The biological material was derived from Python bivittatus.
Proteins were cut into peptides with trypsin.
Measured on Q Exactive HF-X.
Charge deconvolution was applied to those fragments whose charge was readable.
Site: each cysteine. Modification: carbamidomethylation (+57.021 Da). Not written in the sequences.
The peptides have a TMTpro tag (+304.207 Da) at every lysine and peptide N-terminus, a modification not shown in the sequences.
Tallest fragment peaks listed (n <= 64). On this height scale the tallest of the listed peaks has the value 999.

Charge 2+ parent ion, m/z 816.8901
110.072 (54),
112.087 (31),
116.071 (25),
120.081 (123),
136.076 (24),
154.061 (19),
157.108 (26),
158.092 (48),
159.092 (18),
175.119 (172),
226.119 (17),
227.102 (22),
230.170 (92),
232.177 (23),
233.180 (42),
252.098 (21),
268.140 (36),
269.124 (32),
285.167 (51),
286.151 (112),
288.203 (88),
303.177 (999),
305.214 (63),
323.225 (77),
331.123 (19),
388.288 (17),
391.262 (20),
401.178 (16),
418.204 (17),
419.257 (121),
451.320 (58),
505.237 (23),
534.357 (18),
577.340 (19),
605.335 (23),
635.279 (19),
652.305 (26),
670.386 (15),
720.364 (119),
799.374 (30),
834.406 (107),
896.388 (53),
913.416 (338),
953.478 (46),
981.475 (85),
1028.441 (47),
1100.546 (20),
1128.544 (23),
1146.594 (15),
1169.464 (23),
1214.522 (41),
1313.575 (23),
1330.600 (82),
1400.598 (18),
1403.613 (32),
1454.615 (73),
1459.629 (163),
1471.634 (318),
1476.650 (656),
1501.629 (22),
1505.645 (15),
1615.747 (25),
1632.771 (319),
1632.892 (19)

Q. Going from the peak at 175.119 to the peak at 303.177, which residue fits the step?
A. Gap 128.058: glutamine (Q), residue mass 128.059.

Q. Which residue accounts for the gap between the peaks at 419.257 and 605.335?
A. The gap amounts to 186.078; the matching residue is tryptophan (W) at residue mass 186.079.

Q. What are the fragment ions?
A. 175.119: y1 +R, 303.177: y2 +Q, 418.204: y3 +D, 505.237: y4 +S, 652.305: y5 +F, 799.374: y6 +F, 913.416: y7 +N, 1028.441: y8 +D, 1214.522: y9 +W, 419.257: b1 +N, 605.335: b2 +W, 720.364: b3 +D, 834.406: b4 +N, 981.475: b5 +F, 1128.544: b6 +F, 1330.600: b8 +SD, 157.108: y1-H2O, 158.092: y1-NH3, 285.167: y2-H2O, 286.151: y2-NH3, 401.178: y3-NH3, 635.279: y5-NH3, 896.388: y7-NH3, 1313.575: b8-NH3, 391.262: a1, 577.340: a2, 953.478: a5, 1100.546: a6, 1632.771: precursor, 331.123: SDQ internal, 112.087: imm R-NH3, 120.081: imm F, 159.092: imm W, 305.214: intact tag

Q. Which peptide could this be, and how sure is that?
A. NWDNFFSDQR
Conf.: 99%